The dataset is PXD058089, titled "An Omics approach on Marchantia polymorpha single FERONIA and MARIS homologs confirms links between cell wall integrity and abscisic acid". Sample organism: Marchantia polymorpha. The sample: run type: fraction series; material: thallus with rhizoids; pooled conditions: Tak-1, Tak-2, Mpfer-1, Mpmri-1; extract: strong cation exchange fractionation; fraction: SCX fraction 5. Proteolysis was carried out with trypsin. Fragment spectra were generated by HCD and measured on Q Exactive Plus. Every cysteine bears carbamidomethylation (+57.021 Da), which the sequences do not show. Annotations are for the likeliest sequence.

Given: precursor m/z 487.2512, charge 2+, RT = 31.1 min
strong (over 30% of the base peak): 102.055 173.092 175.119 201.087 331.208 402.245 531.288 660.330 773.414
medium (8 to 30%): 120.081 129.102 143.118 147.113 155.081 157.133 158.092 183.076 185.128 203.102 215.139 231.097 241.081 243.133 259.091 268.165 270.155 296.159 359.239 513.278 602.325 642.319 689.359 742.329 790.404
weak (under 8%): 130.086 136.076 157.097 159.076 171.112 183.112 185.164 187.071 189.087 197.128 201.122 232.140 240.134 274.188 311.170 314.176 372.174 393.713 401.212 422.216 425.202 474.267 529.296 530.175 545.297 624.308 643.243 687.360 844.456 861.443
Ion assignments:
- 175.12: y1 +R
- 274.19: y2 +V
- 331.21: y3 +G
- 402.25: y4 +A
- 531.29: y5 +E
- 660.33: y6 +E
- 773.41: y7 +L
- 844.46: y8 +A
- 201.09: b2 +EA
- 158.09: y1-NH3
- 513.28: y5-H2O
- 642.32: y6-H2O
- 183.08: b2-H2O
- 296.16: b3-H2O
- 425.20: b4-H2O
- 102.06: a1
- 173.09: a2
- 129.10: internal GV-CO
- 157.10: internal GV
- 157.13: internal AL-CO
- 185.13: internal AL
- 215.14: internal LE-CO
- 231.10: internal EE-CO
- 241.08: internal EE-H2O
- 243.13: internal LE
- 259.09: internal EE
- 372.17: internal LEE
Best match: EALEEAGVR
Confidence: very high
Alternatives: none in contention
Theoretical neutral mass: 972.4876 Da
Share of listed intensity explained: 72%
Backbone bonds with an ion: 8 of 8
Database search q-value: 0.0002